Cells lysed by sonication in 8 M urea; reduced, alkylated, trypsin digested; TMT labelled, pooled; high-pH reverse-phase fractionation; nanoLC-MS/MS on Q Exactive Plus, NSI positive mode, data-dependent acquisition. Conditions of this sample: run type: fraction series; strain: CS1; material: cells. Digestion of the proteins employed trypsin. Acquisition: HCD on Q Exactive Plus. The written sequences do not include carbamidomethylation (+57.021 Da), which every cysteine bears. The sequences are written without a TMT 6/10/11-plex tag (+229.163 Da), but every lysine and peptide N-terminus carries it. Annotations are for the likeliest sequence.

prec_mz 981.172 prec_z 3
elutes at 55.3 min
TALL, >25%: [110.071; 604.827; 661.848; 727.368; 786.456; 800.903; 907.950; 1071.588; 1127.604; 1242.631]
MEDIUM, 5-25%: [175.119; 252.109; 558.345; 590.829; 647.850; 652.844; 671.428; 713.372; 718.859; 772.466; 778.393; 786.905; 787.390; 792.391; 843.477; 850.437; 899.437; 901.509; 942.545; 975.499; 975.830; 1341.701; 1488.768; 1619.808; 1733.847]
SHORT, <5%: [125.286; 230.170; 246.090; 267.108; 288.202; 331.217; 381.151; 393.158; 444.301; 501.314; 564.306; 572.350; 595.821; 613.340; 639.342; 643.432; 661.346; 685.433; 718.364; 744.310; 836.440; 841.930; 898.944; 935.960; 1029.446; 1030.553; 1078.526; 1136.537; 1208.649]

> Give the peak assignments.
y1 (175.12) | y2 (288.20) | y4 (501.31) | y5 (572.35) | y6 (685.43) | y7 (772.47) | y8 (901.51) | y9 (1030.55) | y10 (1127.60) | y10++ (564.31) | y11 (1242.63) | y12 (1341.70) | y13 (1488.77) | y14 (1619.81) | y15 (1733.85) | y16++ (935.96) | y19++ (1078.53) | b1 (331.22) | b2 (444.30) | b3 (558.35) | b4 (671.43) | b5 (786.46) | b6 (843.48) | b7 (942.55) | b8 (1071.59) | b9 (1208.65) | b9++ (604.83) | b10++ (661.85) | b11++ (727.37) | b12++ (800.90) | b13++ (850.44) | b14++ (907.95) | b9-H2O++ (595.82) | b10-H2O++ (652.84) | b11-H2O++ (718.36) | b11-NH3++ (718.86) | b12-NH3++ (792.39) | b13-NH3++ (841.93) | b14-H2O++ (898.94) | b14-NH3++ (899.44) | a4 (643.43) | precursor-NH3+++ (975.50) | internal-NM (246.09) | internal-HN (252.11) | internal-EH (267.11) | internal-EHN (381.15) | internal-NMF (393.16) | imm. H (110.07) | tag ion (230.17) | precursor-NH3+++ isotope (975.83)

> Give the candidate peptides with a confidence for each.
TLNIN[Deamidated]GVEHNMFVDPEESLANVLR
Confidence: 0.99

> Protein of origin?
2Fe-2S iron-sulfur cluster binding domain-containing protein (E8L03_11880, A0ABX6NH41), residues 5 to 28 (other genes whose proteins hold it: 1).